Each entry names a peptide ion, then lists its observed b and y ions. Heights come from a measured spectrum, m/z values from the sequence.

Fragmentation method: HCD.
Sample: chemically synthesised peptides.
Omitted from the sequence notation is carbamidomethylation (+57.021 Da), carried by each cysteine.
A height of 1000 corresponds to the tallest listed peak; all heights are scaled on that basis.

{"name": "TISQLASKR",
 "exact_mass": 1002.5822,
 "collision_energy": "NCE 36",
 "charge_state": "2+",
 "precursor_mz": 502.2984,
 "data": [[175.119,142,"y1"],[215.139,195,"b2"],[287.687,6,"y5^2+"],[302.171,24,"b3"],[303.214,21,"y2"],[351.716,8,"y6^2+"],[390.246,67,"y3"],[395.233,103,"y7^2+"],[430.230,5,"b4"],[451.775,9,"y8^2+"],[461.283,238,"y4"],[574.367,292,"y5"],[702.426,140,"y6"],[789.458,1000,"y7"],[902.542,16,"y8"]]}

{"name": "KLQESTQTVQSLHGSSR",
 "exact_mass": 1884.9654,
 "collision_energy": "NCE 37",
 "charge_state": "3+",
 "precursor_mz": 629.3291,
 "data": [[175.119,137,"y1"],[242.186,87,"b2"],[262.151,69,"y2"],[272.135,424,"y5^2+"],[328.677,37,"y6^2+"],[349.183,100,"y3"],[370.245,111,"b3"],[372.193,72,"y7^2+"],[406.204,905,"y4"],[408.217,27,"b7^2+"],[436.223,72,"y8^2+"],[458.740,71,"b8^2+"],[485.757,58,"y9^2+"],[499.287,80,"b4"],[536.281,54,"y10^2+"],[543.263,983,"y5"],[586.320,74,"b5"],[600.310,25,"y11^2+"],[650.834,28,"y12^2+"],[656.347,336,"y6"],[687.367,125,"b6"],[694.350,50,"y13^2+"],[743.379,849,"y7"],[758.871,21,"y14^2+"],[815.426,192,"b7"],[856.434,21,"b16^2+"],[871.438,1000,"y8"],[879.442,19,"y16^2+"],[916.473,198,"b8"],[970.506,325,"y9"],[1015.542,86,"b9"],[1071.554,287,"y10"],[1143.600,12,"b10"],[1199.613,82,"y11"],[1230.632,19,"b11"],[1300.660,42,"y12"],[1387.692,78,"y13"],[1516.735,32,"y14"]]}

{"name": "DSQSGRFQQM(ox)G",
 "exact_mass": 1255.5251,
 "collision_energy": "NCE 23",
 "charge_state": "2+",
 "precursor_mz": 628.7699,
 "data": [[203.066,93,"b2"],[223.075,851,"y2"],[331.125,236,"b3"],[351.133,553,"y3"],[418.157,194,"b4"],[479.192,136,"y4"],[517.736,432,"b9^2+"],[527.740,579,"y9^2+"],[571.256,236,"y10^2+"],[591.254,1000,"b10^2+"],[626.260,179,"y5"],[631.279,324,"b6"],[778.348,231,"b7"],[782.361,74,"y6"],[839.383,481,"y7"],[906.406,676,"b8"],[926.415,702,"y8"],[1034.465,667,"b9"],[1054.474,64,"y9"]]}

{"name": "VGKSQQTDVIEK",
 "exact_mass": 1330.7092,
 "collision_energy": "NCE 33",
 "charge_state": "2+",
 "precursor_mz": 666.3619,
 "data": [[147.113,472,"y1"],[157.097,50,"b2"],[276.155,618,"y2"],[285.192,256,"b3"],[372.224,289,"b4"],[389.239,378,"y3"],[422.712,121,"b8^2+"],[472.246,72,"b9^2+"],[488.308,348,"y4"],[500.283,140,"b5"],[524.269,16,"y9^2+"],[588.317,680,"y10^2+"],[593.309,49,"b11^2+"],[603.335,167,"y5"],[616.828,853,"y11^2+"],[628.341,107,"b6"],[704.383,304,"y6"],[729.389,46,"b7"],[832.441,266,"y7"],[844.416,292,"b8"],[943.484,438,"b9"],[960.500,228,"y8"],[1047.532,1000,"y9"],[1056.568,207,"b10"],[1175.627,39,"y10"],[1185.611,124,"b11"],[1232.648,52,"y11"]]}

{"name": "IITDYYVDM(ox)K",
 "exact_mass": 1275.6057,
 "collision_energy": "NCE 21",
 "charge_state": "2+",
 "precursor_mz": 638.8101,
 "data": [[147.113,12,"y1"],[227.175,518,"b2"],[294.148,57,"y2"],[328.223,61,"b3"],[409.175,74,"y3"],[417.689,4,"y6^2+"],[443.250,41,"b4"],[475.202,2,"y7^2+"],[508.244,48,"y4"],[525.726,102,"y8^2+"],[582.268,42,"y9^2+"],[606.313,36,"b5"],[671.307,103,"y5"],[769.377,23,"b6"],[834.370,88,"y6"],[868.445,21,"b7"],[949.397,116,"y7"],[983.472,18,"b8"],[1050.445,1000,"y8"],[1130.507,5,"b9"],[1163.529,45,"y9"]]}

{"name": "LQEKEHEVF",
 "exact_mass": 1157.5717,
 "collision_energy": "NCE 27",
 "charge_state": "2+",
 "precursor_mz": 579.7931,
 "data": [[166.086,192,"y1"],[242.150,318,"b2"],[265.155,176,"y2"],[383.198,64,"b6^2+"],[447.719,766,"b7^2+"],[497.254,1000,"b8^2+"],[523.251,146,"y8^2+"],[788.394,105,"y6"],[894.432,236,"b7"],[917.436,406,"y7"]]}

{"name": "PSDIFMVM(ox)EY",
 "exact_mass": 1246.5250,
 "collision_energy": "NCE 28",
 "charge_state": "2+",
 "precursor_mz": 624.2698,
 "data": [[182.081,1000,"y1"],[300.119,575,"b3"],[413.203,481,"b4"],[458.159,754,"y3"],[557.228,266,"y4"],[560.271,406,"b5"],[691.312,872,"b6"],[790.380,585,"b7"],[937.416,196,"b8"],[1066.458,286,"b9"]]}

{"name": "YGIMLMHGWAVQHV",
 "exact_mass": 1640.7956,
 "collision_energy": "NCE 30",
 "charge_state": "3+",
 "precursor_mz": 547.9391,
 "data": [[118.086,239,"y1"],[221.092,665,"b2"],[255.145,820,"y2"],[334.176,194,"b3"],[383.204,158,"y3"],[467.238,589,"y8^2+"],[482.272,144,"y4"],[532.758,351,"y9^2+"],[553.309,251,"y5"],[589.300,379,"y10^2+"],[654.821,1000,"y11^2+"],[711.363,357,"y12^2+"],[739.389,137,"y6"],[739.873,975,"y13^2+"],[796.410,477,"y7"],[933.469,328,"y8"],[1064.509,130,"y9"]]}

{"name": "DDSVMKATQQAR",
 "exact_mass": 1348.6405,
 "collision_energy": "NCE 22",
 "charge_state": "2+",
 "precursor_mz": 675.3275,
 "data": [[175.119,74,"y1"],[231.061,24,"b2"],[246.156,37,"y2"],[318.093,80,"b3"],[374.215,53,"y3"],[401.730,48,"y7^2+"],[417.162,210,"b4"],[467.250,143,"y8^2+"],[502.273,67,"y4"],[516.785,85,"y9^2+"],[548.202,150,"b5"],[560.301,1000,"y10^2+"],[603.321,188,"y5"],[617.814,528,"y11^2+"],[674.358,544,"y6"],[747.334,113,"b7"],[802.453,302,"y7"],[848.382,45,"b8"],[933.493,225,"y8"],[1175.536,38,"b11"]]}

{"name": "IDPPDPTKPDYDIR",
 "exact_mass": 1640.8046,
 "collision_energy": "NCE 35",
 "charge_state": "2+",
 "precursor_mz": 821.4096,
 "data": [[175.119,134,"y1"],[229.118,35,"b2"],[288.203,1000,"y2"],[453.738,29,"y7^2+"],[552.788,136,"y9^2+"],[566.293,161,"y4"],[610.301,14,"y10^2+"],[658.828,94,"y11^2+"],[681.320,13,"y5"],[707.354,562,"y12^2+"],[778.373,336,"y6"],[906.468,51,"y7"],[1007.516,49,"y8"],[1104.568,445,"y9"],[1219.595,49,"y10"],[1316.648,79,"y11"]]}

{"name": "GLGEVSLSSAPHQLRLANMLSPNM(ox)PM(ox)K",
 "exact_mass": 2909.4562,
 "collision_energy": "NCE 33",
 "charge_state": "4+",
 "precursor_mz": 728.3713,
 "data": [[147.113,294,"y1"],[171.113,1000,"b2"],[228.134,691,"b3"],[294.148,241,"y2"],[357.177,481,"b4"],[375.170,158,"y6^2+"],[391.201,940,"y3"],[456.245,109,"b5"],[475.228,49,"y8^2+"],[538.236,100,"y4"],[638.323,50,"y16^3+"],[670.674,130,"y17^3+"],[688.862,85,"b14^2+"],[692.374,108,"b20^3+"],[723.364,53,"y19^3+"],[749.332,395,"y6"],[752.375,73,"y20^3+"],[819.080,87,"y22^3+"],[824.423,121,"y14^2+"],[836.364,226,"y7"],[858.973,57,"b17^2+"],[888.452,100,"y15^2+"],[949.448,107,"y8"],[956.981,93,"y16^2+"],[998.515,57,"b11"],[1005.508,449,"y17^2+"],[1041.026,64,"y18^2+"],[1084.542,128,"y19^2+"],[1128.058,167,"y20^2+"],[1184.600,71,"y21^2+"],[1376.717,43,"b14"]]}

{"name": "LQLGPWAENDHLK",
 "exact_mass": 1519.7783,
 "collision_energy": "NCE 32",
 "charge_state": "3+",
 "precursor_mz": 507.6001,
 "data": [[147.113,123,"y1"],[199.132,5,"y3^2+"],[242.150,739,"b2"],[260.197,116,"y2"],[313.666,19,"y5^2+"],[355.234,56,"b3"],[378.188,30,"y6^2+"],[397.256,199,"y3"],[412.255,56,"b4"],[413.706,67,"y7^2+"],[506.746,102,"y8^2+"],[509.308,41,"b5"],[512.283,85,"y4"],[555.272,1000,"y9^2+"],[583.783,647,"y10^2+"],[626.326,301,"y5"],[631.302,38,"b11^2+"],[640.325,226,"y11^2+"],[687.844,7,"b12^2+"],[704.354,16,"y12^2+"],[755.368,500,"y6"],[766.425,10,"b7"],[826.405,802,"y7"],[1012.485,268,"y8"],[1109.537,65,"y9"],[1166.559,95,"y10"]]}